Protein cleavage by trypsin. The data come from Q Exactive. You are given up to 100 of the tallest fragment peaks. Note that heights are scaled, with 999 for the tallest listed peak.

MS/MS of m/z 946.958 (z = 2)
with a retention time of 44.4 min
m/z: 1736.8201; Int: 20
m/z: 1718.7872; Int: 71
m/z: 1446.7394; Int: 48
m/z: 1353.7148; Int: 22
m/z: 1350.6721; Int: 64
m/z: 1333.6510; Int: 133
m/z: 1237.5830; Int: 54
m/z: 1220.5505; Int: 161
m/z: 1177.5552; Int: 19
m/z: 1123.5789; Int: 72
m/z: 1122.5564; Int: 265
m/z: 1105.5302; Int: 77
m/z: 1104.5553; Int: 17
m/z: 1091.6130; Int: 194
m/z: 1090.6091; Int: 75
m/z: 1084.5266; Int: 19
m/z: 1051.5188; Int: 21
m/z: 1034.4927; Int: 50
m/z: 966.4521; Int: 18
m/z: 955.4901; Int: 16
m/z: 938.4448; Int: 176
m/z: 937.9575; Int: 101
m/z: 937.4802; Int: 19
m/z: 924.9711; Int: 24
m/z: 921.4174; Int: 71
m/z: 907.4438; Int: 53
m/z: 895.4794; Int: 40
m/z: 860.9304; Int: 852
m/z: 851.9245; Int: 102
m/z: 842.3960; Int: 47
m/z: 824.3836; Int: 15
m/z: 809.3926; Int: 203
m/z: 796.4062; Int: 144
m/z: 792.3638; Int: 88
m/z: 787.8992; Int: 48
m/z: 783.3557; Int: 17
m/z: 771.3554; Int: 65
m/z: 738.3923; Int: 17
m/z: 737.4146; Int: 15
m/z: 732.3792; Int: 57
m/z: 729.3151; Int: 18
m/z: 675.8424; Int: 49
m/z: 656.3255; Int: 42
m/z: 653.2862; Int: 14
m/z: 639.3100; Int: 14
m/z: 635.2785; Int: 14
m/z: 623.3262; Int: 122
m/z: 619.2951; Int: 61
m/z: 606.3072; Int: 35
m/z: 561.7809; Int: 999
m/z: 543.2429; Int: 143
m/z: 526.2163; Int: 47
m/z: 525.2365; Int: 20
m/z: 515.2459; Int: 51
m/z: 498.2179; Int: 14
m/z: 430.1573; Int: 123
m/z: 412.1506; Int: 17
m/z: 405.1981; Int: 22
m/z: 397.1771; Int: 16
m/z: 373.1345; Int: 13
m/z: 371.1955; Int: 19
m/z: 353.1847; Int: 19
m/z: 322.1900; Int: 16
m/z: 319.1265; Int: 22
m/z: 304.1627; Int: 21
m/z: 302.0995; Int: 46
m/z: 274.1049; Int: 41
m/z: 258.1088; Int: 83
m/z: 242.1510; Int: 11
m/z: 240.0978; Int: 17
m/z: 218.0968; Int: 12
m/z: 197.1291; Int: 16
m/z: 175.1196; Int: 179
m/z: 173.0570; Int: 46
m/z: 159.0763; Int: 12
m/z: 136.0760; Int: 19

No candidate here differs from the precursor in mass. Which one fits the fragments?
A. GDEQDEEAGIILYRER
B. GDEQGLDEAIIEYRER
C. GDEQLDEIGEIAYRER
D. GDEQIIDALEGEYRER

Option D, GDEQIIDALEGEYRER.

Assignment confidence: secure
Marked peaks: imm. Y at 136.0760 | b2 at 173.0570 | y1 at 175.1196 | EQ-H2O internal at 240.0978 | QI internal at 242.1510 | EQ internal at 258.1088 | a3 at 274.1049 | b3 at 302.0995 | y2 at 304.1627 | EQI-H2O internal at 353.1847 | EQI internal at 371.1955 | DEQ internal at 373.1345 | b4-H2O at 412.1506 | b4 at 430.1573 | a5 at 515.2459 | b5-H2O at 525.2365 | b5-NH3 at 526.2163 | b5 at 543.2429 | y9++ at 561.7809 | y4-NH3 at 606.3072 | y10++ at 619.2951 | y4 at 623.3262 | b6-NH3 at 639.3100 | b6 at 656.3255 | y11++ at 675.8424 | y12++ at 732.3792 | b7 at 771.3554 | y13-NH3++ at 787.8992 | y6-NH3 at 792.3638 | y13++ at 796.4062 | y6 at 809.3926 | b8-H2O at 824.3836 | b8 at 842.3960 | y14-H2O++ at 851.9245 | y14++ at 860.9304 | y7-NH3 at 921.4174 | p-H2O++ at 937.9575 | y7 at 938.4448 | b9 at 955.4901 | y8-NH3 at 1034.4927 | y8 at 1051.5188 | b10 at 1084.5266 | y9-H2O at 1104.5553 | y9-NH3 at 1105.5302 | y9 at 1122.5564 | y10-NH3 at 1220.5505 | y10 at 1237.5830 | y11-NH3 at 1333.6510 | y11 at 1350.6721 | y12-NH3 at 1446.7394 | b15 at 1718.7872